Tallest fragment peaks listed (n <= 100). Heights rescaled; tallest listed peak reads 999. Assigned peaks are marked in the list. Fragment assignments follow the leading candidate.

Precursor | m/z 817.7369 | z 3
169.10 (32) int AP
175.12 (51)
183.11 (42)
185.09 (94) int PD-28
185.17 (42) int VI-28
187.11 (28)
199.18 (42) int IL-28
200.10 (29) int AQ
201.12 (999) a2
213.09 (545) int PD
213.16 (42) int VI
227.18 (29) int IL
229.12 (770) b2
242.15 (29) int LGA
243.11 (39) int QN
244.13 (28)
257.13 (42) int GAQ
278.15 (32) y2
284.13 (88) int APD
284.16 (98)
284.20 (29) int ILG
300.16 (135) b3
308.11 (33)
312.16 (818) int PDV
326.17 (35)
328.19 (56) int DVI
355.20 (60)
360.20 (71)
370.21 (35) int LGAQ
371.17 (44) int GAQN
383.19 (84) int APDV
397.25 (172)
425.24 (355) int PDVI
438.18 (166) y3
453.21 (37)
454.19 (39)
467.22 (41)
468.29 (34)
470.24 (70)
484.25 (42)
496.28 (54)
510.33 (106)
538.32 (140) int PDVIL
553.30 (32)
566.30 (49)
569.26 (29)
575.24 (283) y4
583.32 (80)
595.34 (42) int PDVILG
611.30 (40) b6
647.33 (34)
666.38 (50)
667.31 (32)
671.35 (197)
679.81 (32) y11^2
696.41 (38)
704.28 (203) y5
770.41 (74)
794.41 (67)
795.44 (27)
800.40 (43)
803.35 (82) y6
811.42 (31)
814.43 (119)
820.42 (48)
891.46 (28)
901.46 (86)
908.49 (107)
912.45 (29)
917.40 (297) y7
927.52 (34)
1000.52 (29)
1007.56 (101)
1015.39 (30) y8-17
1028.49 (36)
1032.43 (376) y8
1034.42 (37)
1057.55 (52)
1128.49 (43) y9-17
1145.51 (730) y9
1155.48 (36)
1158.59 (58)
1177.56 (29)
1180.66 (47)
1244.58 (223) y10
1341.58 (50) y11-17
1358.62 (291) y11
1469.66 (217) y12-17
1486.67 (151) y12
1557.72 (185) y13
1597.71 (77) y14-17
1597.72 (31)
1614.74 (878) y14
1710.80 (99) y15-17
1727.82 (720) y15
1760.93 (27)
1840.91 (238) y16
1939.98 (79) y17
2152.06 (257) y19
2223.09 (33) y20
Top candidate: DLAPDVILGAQNVLDNVEHC[Carbamidomethyl]MK
Probability: 0.98
Other contenders: nothing close
Calculated mass: 2450.1934 Da
Precursor error: -1.8 ppm
Explained intensity: 79%
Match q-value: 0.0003
Source protein: Alanine dehydrogenase (SRIMR7_37745, A0ABY3ZEW4)
Taxon: Streptomyces rimosus

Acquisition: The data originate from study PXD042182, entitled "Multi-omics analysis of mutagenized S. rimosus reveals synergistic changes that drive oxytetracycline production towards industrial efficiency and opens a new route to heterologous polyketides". The sample is from Streptomyces rimosus subsp. rimosus. Sample details: material: cells. Cleavage enzyme: trypsin. MS used: Q Exactive HF. Peaks come from MaxQuant's processed lists, in which most multiply charged fragments are given as 1+.